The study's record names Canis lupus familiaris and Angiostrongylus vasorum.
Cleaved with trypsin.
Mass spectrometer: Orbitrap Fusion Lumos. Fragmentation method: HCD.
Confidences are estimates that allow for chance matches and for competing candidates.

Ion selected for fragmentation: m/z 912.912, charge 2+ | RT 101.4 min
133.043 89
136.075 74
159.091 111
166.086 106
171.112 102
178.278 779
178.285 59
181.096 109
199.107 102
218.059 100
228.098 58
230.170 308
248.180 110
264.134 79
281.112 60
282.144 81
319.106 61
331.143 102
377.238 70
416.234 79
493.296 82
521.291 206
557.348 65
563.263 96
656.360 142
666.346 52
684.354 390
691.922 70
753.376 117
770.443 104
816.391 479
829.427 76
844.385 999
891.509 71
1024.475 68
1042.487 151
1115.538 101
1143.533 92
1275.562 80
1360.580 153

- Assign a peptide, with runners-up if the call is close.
  (+229.16)-FGSYC(+57.02)PTTC(+57.02)GIADF
Probability: 0.99

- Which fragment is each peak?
  166.086 -> y1, 281.112 -> y2, 377.238 -> b1, 521.291 -> b3, 684.354 -> b4, 844.385 -> b5, 1042.487 -> b7, 1143.533 -> b8, 1360.580 -> b10, 666.346 -> b4-H2O, 1024.475 -> b7-H2O, 493.296 -> a3, 656.360 -> a4, 816.391 -> a5, 1115.538 -> a8, 171.112 -> internal-GI, 181.096 -> internal-PT-H2O, 199.107 -> internal-PT, 218.059 -> internal-C(+57.02)G, 319.106 -> internal-TC(+57.02)G, 331.143 -> internal-C(+57.02)GI, 133.043 -> C(cam) immonium, 136.075 -> Y immonium, 230.170 -> cleaved tag

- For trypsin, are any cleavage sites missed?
  No.